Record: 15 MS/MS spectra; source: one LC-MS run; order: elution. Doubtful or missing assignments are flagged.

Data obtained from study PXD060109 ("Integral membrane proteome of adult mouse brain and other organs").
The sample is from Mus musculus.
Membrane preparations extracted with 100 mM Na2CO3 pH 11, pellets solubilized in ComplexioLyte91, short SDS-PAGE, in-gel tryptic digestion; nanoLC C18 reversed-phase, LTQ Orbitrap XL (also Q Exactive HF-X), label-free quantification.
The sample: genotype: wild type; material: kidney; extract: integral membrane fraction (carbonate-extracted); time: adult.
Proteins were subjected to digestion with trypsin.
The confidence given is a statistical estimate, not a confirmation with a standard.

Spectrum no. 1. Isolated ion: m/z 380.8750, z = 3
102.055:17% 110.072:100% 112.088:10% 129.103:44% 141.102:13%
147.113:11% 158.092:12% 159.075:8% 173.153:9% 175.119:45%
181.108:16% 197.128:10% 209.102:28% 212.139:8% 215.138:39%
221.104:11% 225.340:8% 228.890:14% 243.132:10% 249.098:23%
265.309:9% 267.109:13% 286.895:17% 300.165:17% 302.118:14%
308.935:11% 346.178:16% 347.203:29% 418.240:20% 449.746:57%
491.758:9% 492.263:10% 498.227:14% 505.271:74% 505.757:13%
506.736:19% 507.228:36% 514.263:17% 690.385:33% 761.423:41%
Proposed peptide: LEHAK(cam)SAATR
Posterior probability: 0.75
Competing matches: nothing close
Assignments: imm E 102.055, imm H 110.072, imm R-NH3 112.088, y1-NH3 158.092, SA internal 159.075, y1 175.119, HA-CO internal 181.108, HA internal 209.102, a2 215.138, b2 243.132, EH-H2O internal 249.098, EH internal 267.109, y8+++ 300.165, y3 347.203, y4 418.240, y8++ 449.746, y5 505.271, y9-NH3++ 505.757, y9++ 514.263, y6 690.385, y7 761.423

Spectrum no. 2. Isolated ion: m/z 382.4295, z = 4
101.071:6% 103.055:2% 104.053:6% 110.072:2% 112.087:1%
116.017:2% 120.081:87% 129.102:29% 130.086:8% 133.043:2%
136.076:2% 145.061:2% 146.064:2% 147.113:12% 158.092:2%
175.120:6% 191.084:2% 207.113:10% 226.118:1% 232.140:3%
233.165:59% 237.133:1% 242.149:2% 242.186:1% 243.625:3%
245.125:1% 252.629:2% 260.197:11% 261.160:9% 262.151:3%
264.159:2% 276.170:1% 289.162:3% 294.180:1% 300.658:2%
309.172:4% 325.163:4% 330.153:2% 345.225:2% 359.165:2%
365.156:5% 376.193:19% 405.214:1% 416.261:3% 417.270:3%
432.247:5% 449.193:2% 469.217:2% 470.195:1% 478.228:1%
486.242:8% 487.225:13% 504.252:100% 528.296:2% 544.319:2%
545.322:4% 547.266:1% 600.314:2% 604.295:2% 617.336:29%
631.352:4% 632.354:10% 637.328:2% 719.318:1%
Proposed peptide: SFKDSDKDGN(deam)GDLK
Posterior probability: 0.95
Competing matches: nothing close
Monoisotopic mass: 1525.6896 Da; Error: -0.5 ppm; Share of listed intensity explained: 32%; Backbone bonds with an ion: 7 of 13; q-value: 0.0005; Protein match: Amino acid transporter heavy chain SLC3A1 (Slc3a1, Q91WV7)
Assignments: imm F 120.081, y1-H2O 129.102, y1-NH3 130.086, y1 147.113, a2 207.113, y2-H2O 242.186, y2 260.197, y4 432.247, b4 478.228, y5 547.266, y6 604.295, y7 719.318

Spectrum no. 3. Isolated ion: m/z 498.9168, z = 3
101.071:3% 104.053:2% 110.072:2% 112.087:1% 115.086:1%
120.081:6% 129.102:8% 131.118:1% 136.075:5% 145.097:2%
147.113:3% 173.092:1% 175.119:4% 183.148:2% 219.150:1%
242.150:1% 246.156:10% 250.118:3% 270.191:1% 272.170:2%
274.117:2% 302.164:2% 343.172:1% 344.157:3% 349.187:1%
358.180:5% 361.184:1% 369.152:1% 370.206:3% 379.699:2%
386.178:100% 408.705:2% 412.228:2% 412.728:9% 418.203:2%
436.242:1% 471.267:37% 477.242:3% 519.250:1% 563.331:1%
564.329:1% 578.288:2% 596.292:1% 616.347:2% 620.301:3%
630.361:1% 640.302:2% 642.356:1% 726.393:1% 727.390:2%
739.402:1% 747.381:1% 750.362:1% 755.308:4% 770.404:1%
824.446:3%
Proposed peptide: NYKPIMQTTGN(deam)AR
Posterior probability: 0.90
Competing matches: nothing close
Monoisotopic mass: 1493.7297 Da; Error: -0.7 ppm; Share of listed intensity explained: 15%; Backbone bonds with an ion: 8 of 12; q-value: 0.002; Protein match: Neutral cholesterol ester hydrolase 1 (Nceh1, Q8BLF1)
Assignments: imm Q 101.071, imm M 104.053, imm R-NH3 112.087, imm Y 136.075, y1 175.119, y2 246.156, a2 250.118, y3-H2O 343.172, y3-NH3 344.157, y3 361.184, y4 418.203, y5 519.250, b5 616.347, y6 620.301, b6 747.381

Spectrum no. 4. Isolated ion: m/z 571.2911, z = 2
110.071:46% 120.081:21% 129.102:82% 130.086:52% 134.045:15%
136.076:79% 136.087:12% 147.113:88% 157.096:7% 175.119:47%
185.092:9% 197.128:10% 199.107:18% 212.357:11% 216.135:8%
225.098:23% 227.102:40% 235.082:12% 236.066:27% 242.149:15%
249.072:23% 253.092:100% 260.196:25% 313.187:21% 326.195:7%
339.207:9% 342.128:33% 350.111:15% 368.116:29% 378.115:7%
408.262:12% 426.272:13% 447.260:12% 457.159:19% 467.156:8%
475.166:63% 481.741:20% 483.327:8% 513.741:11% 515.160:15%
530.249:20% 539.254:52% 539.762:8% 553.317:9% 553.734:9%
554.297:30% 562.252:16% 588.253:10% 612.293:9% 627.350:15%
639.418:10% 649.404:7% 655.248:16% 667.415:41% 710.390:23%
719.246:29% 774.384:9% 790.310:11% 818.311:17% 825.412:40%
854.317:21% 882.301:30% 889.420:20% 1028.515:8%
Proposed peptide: PSKIQLPEDD
Posterior probability: 0.99
Competing matches: nothing close
Monoisotopic mass: 1140.5663 Da; Error: +1.2 ppm; Share of listed intensity explained: 18%; Backbone bonds with an ion: 8 of 9; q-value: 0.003; Protein match: NADH dehydrogenase [ubiquinone] 1 beta subcomplex subunit 11, mitochondrial (Ndufb11, O09111)
Assignments: y1 134.045, a2 157.096, b2 185.092, y2 249.072, b3 313.187, y3 378.115, b4-H2O 408.262, b4 426.272, b8++ 447.260, y4-H2O 457.159, y4 475.166, y5 588.253, a6 639.418, b6-H2O 649.404, b6 667.415

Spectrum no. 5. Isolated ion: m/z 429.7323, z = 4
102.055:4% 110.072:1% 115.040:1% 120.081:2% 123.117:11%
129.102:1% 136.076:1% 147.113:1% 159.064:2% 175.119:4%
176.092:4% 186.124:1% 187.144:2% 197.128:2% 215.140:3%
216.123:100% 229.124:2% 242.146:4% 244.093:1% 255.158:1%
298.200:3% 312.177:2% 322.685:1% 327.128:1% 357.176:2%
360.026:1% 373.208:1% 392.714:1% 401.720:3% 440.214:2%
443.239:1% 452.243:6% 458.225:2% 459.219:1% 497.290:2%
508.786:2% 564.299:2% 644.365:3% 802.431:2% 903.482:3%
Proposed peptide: IQDTIEITGTFK(cam)HR
Posterior probability: 0.85
Competing matches: IQDTIEITGTFKH(cam)R [0.05]
Positional isomers that this scan does not fully resolve.
Monoisotopic mass: 1714.9002 Da; Error: -0.1 ppm; Share of listed intensity explained: 25%; Backbone bonds with an ion: 10 of 13; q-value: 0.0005; Protein match: Long-chain fatty acid transport protein 2 (Slc27a2, O35488)
Assignments for the leading candidate: imm E 102.055, imm H 110.072, imm F 120.081, y1 175.119, y2 312.177, y4++ 322.685, b3 357.176, y5++ 373.208, y6-H2O++ 392.714, y6++ 401.720, b4-H2O 440.214, y7-H2O++ 443.239, y7++ 452.243, b4 458.225, y3 497.290, y8++ 508.786, y9-H2O++ 564.299, y4 644.365, y6 802.431, y7 903.482

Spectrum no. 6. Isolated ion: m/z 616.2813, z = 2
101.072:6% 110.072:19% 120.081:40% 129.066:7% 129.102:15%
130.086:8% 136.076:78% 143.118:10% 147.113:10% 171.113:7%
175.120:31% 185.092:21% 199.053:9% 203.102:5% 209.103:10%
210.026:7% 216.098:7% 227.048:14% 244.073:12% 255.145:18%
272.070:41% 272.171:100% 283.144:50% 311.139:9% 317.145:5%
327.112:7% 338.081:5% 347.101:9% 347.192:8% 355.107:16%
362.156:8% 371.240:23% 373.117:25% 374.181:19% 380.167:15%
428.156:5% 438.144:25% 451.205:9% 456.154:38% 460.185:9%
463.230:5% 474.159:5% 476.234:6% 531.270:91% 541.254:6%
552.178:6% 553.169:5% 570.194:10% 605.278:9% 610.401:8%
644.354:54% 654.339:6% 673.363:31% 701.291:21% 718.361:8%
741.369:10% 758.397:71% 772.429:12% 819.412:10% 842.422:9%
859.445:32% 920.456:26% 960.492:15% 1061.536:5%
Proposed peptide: C(cam)Q(-nh3)TTNIC(cam)VPR
Posterior probability: 0.90
Competing matches: nothing close
Monoisotopic mass: 1230.5485 Da; Error: -0.4 ppm; Share of listed intensity explained: 54%; Backbone bonds with an ion: 8 of 9; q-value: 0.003; Protein match: Low-density lipoprotein receptor-related protein 2 (Lrp2, A2ARV4)
Assignments: y1 175.120, TT-H2O internal 185.092, TT internal 203.102, TN internal 216.098, a2 244.073, y2-NH3 255.145, b2 272.070, y2 272.171, TTN internal 317.145, b3-H2O 355.107, y3 371.240, b3 373.117, b4-H2O 456.154, y4 531.270, b5-H2O 570.194, y5 644.354, b6 701.291, y6-NH3 741.369, y6 758.397, y7-NH3 842.422, y7 859.445, y8 960.492

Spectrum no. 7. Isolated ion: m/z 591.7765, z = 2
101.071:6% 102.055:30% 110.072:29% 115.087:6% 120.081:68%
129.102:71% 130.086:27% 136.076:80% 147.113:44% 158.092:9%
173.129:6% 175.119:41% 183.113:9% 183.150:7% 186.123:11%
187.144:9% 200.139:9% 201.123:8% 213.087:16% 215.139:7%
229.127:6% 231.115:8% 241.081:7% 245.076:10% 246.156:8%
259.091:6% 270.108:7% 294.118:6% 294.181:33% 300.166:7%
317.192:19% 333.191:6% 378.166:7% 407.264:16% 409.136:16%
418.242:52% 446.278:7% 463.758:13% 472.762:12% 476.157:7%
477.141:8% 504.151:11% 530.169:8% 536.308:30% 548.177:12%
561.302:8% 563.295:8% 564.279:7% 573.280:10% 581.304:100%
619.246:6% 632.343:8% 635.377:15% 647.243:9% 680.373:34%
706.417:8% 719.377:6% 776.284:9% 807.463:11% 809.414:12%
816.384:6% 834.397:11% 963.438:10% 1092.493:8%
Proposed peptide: SC(triox)HTAVELFK
Posterior probability: 0.90
Competing matches: nothing close
Monoisotopic mass: 1181.5387 Da; Error: -0.2 ppm; Share of listed intensity explained: 42%; Backbone bonds with an ion: 8 of 9; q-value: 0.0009; Protein match: Protein sel-1 homolog 1 (Sel1l, Q9Z2G6)
Assignments: imm E 102.055, imm H 110.072, imm F 120.081, y1-H2O 129.102, y1-NH3 130.086, y1 147.113, y2 294.181, y3 407.264, y8-H2O++ 463.758, y8++ 472.762, b4 477.141, b5-H2O 530.169, y4 536.308, b5 548.177, a6 619.246, y5 635.377, b6 647.243, y6 706.417, b7 776.284, y7 807.463

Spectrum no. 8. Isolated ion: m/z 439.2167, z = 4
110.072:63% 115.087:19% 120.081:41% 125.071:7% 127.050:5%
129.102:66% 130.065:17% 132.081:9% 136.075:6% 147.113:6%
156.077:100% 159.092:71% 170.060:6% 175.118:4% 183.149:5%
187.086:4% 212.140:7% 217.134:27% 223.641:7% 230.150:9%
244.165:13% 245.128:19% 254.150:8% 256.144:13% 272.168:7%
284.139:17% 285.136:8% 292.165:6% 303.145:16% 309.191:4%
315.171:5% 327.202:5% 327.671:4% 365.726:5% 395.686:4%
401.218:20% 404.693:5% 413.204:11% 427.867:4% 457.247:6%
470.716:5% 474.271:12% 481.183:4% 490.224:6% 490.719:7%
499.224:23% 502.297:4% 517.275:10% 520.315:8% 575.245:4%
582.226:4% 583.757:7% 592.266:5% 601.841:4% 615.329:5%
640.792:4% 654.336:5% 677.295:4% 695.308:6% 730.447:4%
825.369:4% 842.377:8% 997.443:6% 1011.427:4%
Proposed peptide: TKPFPWGDGNHTLFH
Posterior probability: 0.98
Competing matches: nothing close
Monoisotopic mass: 1752.8372 Da; Error: +0.3 ppm; Share of listed intensity explained: 64%; Backbone bonds with an ion: 11 of 14; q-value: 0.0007; Protein match: Cytochrome c oxidase subunit 6A1, mitochondrial (Cox6a1, P43024)
Assignments: imm H 110.072, imm F 120.081, y1 156.077, imm W 159.092, b2-H2O 212.140, PF-CO internal 217.134, b2 230.150, PF internal 245.128, PW-CO internal 256.144, PW internal 284.139, y2-H2O 285.136, y2 303.145, b3-H2O 309.191, b3 327.202, y5++ 327.671, y7-NH3++ 404.693, y7++ 413.204, b4-NH3 457.247, y8++ 470.716, b4 474.271, y9-H2O++ 490.224, y9-NH3++ 490.719, y9++ 499.224, y4 517.275, y10-NH3++ 583.757, y10++ 592.266, y11++ 640.792, y5 654.336, y9 997.443

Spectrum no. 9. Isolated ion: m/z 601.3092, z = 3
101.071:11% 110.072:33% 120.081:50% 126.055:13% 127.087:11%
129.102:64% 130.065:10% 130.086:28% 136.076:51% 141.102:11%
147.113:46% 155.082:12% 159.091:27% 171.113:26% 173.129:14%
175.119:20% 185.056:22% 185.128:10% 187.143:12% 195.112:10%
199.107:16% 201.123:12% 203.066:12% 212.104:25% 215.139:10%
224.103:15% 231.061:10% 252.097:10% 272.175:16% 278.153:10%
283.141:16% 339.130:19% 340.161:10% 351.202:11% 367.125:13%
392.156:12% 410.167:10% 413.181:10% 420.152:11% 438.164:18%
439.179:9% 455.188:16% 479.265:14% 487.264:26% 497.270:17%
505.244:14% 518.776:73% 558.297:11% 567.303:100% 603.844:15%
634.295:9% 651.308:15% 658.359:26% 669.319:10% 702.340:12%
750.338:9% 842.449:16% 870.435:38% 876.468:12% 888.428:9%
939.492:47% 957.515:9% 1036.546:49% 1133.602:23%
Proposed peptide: no confident match

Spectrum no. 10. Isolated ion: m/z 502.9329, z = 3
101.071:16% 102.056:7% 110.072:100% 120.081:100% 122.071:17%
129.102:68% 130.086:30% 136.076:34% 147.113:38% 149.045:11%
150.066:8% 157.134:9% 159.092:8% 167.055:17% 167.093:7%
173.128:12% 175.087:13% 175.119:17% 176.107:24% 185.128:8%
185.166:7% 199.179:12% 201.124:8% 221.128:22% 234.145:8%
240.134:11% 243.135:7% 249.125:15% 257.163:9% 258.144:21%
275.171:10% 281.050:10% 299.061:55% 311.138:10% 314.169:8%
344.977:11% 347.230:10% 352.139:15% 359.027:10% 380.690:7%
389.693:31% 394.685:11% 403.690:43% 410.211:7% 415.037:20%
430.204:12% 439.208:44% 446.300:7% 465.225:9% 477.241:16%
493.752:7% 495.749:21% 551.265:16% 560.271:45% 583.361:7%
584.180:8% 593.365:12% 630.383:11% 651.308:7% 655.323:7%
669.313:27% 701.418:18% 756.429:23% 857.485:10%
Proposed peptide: (fo)-HWLFGHALEIQK
Posterior probability: 0.80
Competing matches: nothing close
Assignments: imm Q 101.071, imm E 102.056, imm H 110.072, imm F 120.081, y1-H2O 129.102, y1-NH3 130.086, y1 147.113, AL-CO internal 157.134, imm W 159.092, AL internal 185.128, LE internal 243.135, y2-H2O 257.163, y2-NH3 258.144, y2 275.171, ALE internal 314.169, b2 352.139, b6-H2O++ 394.685, b6++ 403.690, b7-H2O++ 430.204, b7++ 439.208, b3 465.225, b8++ 495.749, b9-H2O++ 551.265, b9++ 560.271, y5 630.383, b5-H2O 651.308, b5 669.313, y6 701.418

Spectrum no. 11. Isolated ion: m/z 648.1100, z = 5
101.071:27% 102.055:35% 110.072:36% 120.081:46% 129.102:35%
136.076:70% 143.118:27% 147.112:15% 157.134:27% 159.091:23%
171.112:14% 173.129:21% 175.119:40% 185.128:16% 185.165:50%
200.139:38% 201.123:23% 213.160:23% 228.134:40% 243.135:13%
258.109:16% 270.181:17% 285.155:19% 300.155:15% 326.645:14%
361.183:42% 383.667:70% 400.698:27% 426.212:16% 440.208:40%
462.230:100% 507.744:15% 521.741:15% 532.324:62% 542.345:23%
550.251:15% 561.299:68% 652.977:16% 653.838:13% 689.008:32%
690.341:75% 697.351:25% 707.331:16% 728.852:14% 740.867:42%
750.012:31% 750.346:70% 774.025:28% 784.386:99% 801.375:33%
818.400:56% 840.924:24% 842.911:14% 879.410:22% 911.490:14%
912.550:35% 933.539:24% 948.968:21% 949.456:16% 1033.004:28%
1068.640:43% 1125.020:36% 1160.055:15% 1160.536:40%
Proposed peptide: HYDVHNLYGWSQTRPTYEAVQEVTGER selected as M+1
Posterior probability: 0.98
Competing matches: nothing close
Monoisotopic mass: 3234.5119 Da; Share of listed intensity explained: 43%; Backbone bonds with an ion: 12 of 26; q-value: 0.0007; Protein match: Sucrase-isomaltase, intestinal (Mgam, A0A571BF69)
Assignments: imm Q 101.071, imm E 102.055, imm H 110.072, imm Y 136.076, imm W 159.091, y1 175.119, EAV internal 300.155, b5++ 326.645, y3 361.183, b6++ 383.667, y7-H2O++ 400.698, b7++ 440.208, y4 462.230, b8++ 521.741, b9++ 550.251, y5 561.299, y6 690.341, b18+++ 750.012, b18+++ isotope 750.346, y7 818.400, b7 879.410

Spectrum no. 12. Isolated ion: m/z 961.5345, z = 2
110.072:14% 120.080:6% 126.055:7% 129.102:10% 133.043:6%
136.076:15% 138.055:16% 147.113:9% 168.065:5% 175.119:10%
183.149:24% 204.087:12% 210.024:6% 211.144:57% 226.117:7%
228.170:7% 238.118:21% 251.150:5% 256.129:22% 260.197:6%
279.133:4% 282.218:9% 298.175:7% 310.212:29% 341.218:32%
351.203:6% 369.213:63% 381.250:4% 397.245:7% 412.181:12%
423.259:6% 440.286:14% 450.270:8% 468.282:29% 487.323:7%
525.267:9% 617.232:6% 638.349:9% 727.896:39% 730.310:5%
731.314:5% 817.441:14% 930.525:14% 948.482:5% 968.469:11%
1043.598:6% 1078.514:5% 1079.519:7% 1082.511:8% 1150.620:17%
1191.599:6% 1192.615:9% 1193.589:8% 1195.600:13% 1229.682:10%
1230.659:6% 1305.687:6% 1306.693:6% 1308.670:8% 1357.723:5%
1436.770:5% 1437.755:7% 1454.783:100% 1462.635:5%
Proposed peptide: ASPLVPGAGEIINTDNIIK
Posterior probability: 0.99
Competing matches: nothing close
Monoisotopic mass: 1921.0520 Da; Error: +1.3 ppm; Share of listed intensity explained: 67%; Backbone bonds with an ion: 10 of 18; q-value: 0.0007; Protein match: ATP-binding cassette sub-family D member 3 (Abcd3, P55096)
Assignments: y1-H2O 129.102, y1 147.113, PL-CO internal 183.149, PL internal 211.144, PGA internal 226.117, b3-H2O 238.118, b3 256.129, y2 260.197, SPL internal 298.175, PLV internal 310.212, a4 341.218, b4-H2O 351.203, b4 369.213, SPLV internal 397.245, PGAGE internal 412.181, a5 440.286, b5-H2O 450.270, b5 468.282, y4 487.323, PGAGEI internal 525.267, y14++ 727.896, y7 817.441, y8 930.525, y11 1229.682, y13 1357.723, y14-H2O 1436.770, y14-NH3 1437.755, y14 1454.783

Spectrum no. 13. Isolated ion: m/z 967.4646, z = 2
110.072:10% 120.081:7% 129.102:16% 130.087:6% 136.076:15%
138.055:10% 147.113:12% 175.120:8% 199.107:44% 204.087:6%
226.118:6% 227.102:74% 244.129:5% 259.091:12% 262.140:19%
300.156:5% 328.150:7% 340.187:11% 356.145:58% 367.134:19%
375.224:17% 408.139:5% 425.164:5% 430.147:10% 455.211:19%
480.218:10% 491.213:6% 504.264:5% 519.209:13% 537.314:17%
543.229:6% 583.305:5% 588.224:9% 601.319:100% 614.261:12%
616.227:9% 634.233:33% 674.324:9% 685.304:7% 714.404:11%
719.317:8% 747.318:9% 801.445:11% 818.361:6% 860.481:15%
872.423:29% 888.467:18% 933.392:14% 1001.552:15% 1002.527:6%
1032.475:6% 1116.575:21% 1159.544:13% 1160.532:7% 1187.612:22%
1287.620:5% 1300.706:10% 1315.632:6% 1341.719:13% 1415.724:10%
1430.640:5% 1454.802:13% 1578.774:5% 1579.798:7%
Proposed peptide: PEEYDLADLSSLPEIDK
Posterior probability: 0.99
Competing matches: nothing close
Monoisotopic mass: 1932.9204 Da; Error: -3.0 ppm; Share of listed intensity explained: 70%; Backbone bonds with an ion: 15 of 16; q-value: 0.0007; Protein match: NADPH--cytochrome P450 reductase (Por, P37040)
Assignments: y1-H2O 129.102, y1-NH3 130.087, imm Y 136.076, y1 147.113, a2 199.107, b2 227.102, y2-H2O 244.129, EE internal 259.091, y2 262.140, DLA internal 300.156, a3 328.150, LPE internal 340.187, b3 356.145, y3 375.224, EYD internal 408.139, PEID internal 455.211, a4 491.213, y4 504.264, b4 519.209, y5-H2O 583.305, y5 601.319, b5-H2O 616.227, b5 634.233, y6 714.404, b6 747.318, y7 801.445, b7 818.361, y8 888.467, b8 933.392, y9 1001.552, y10 1116.575, y11 1187.612, y12 1300.706, y13 1415.724, y14 1578.774

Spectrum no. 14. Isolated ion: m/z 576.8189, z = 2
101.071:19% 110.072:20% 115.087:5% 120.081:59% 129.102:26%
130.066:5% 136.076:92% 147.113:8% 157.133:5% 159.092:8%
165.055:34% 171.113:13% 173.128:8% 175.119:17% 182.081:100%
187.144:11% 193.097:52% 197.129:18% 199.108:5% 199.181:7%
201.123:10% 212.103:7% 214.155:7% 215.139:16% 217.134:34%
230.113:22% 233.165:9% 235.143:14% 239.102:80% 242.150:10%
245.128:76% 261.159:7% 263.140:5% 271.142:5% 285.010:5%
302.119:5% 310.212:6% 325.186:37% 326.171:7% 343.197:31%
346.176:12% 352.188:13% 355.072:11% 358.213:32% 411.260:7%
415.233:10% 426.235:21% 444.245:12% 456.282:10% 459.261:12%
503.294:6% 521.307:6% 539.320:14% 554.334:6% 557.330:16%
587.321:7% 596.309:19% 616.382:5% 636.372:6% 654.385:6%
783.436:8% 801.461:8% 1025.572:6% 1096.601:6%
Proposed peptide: ITQLTPFIGY
Posterior probability: 0.99
Competing matches: nothing close
Monoisotopic mass: 1151.6227 Da; Error: +0.5 ppm; Share of listed intensity explained: 72%; Backbone bonds with an ion: 8 of 9; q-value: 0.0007; Protein match: Long-chain fatty acid transport protein 2 (Slc27a2, O35488)
Assignments: imm Q 101.071, imm F 120.081, imm Y 136.076, IG internal 171.113, y1 182.081, a2 187.144, b2-H2O 197.129, TP internal 199.108, TQ-H2O internal 212.103, QL-CO internal 214.155, b2 215.139, PF-CO internal 217.134, TQ internal 230.113, FI-CO internal 233.165, y2 239.102, QL internal 242.150, PF internal 245.128, FI internal 261.159, b3-H2O 325.186, b3-NH3 326.171, b3 343.197, TPF internal 346.176, y3 352.188, PFI internal 358.213, PFIG internal 415.233, TQLT internal 444.245, b4 456.282, LTPF internal 459.261, b5-H2O 539.320, b5 557.330, y5 596.309, b6-H2O 636.372, b6 654.385, b7-H2O 783.436, b7 801.461

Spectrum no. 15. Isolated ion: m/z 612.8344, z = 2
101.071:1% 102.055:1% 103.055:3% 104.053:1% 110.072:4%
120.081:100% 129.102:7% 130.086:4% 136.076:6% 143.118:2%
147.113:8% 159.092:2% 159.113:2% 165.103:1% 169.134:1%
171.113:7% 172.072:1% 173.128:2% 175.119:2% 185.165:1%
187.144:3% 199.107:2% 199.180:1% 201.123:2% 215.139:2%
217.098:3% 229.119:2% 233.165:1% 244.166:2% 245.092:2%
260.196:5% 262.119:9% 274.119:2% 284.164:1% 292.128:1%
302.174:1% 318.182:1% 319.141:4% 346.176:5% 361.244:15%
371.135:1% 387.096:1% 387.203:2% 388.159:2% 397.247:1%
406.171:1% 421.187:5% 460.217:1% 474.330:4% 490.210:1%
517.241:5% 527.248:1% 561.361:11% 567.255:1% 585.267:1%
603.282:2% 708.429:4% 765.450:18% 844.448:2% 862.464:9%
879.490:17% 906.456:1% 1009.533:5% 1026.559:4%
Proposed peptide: (fo)-GIFNGFSITLK
Posterior probability: 0.90
Competing matches: nothing close
Monoisotopic mass: 1223.6550 Da; Error: -0.6 ppm; Share of listed intensity explained: 80%; Backbone bonds with an ion: 9 of 10; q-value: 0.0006; Protein match: Solute carrier family 25 member 3 (Slc25a3, Q8VEM8)
Assignments: imm F 120.081, y1-H2O 129.102, y1-NH3 130.086, y1 147.113, a2 171.113, NG internal 172.072, SI-CO internal 173.128, IT-CO internal 187.144, b2 199.107, SI internal 201.123, IT internal 215.139, y2 260.196, FN internal 262.119, GFS-H2O internal 274.119, GFS internal 292.128, a3 318.182, FNG internal 319.141, b3 346.176, y3 361.244, NGFS internal 406.171, b4 460.217, y4 474.330, b5 517.241, y5 561.361, y6 708.429, y7 765.450, y8-NH3 862.464, y8 879.490, y9-NH3 1009.533, y9 1026.559